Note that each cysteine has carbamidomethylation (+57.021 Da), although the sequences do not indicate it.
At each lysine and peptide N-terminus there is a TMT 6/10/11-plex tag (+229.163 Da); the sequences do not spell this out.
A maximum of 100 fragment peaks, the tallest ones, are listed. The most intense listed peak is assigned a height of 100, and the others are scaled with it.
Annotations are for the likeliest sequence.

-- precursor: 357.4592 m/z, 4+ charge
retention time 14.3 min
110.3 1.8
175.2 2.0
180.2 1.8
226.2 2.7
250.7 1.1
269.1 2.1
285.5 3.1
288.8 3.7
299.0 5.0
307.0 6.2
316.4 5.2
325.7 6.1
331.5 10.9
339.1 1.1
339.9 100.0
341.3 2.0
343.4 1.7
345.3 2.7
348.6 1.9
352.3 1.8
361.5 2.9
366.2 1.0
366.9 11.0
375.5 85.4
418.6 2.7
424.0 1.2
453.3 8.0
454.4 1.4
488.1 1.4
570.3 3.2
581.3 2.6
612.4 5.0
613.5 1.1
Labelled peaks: y1 +R = 175.2, y3 +YD = 453.3, y4 +Q = 581.3, y5^2 +P = 339.9, b3 +IIR = 612.4, b3^2 = 307.0, b4^2 +H = 375.5, y3 13C = 454.4, b3 13C = 613.5
Top candidate: IIRHPQYDR
Match confidence: firm, 98%
Modifications: only the fixed ones; Precursor mass error: +2.3 ppm; Share of listed intensity explained: 73%; Bonds covered: 5 of 8; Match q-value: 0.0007; Neutral mass: 1425.808 Da

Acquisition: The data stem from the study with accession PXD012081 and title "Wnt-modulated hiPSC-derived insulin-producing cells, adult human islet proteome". The specimen is from Homo sapiens. Recorded for this sample: run type: fraction series; material: hiPSC-derived pancreatic endocrine cells and adult pancreatic islets (mixed in TMT pool); extract: basic pH reversed-phase peptide fraction. Protease for the digest: trypsin. MS/MS on Orbitrap Fusion, fragmentation by CID. Expect fragment mass errors of up to 0.5 m/z.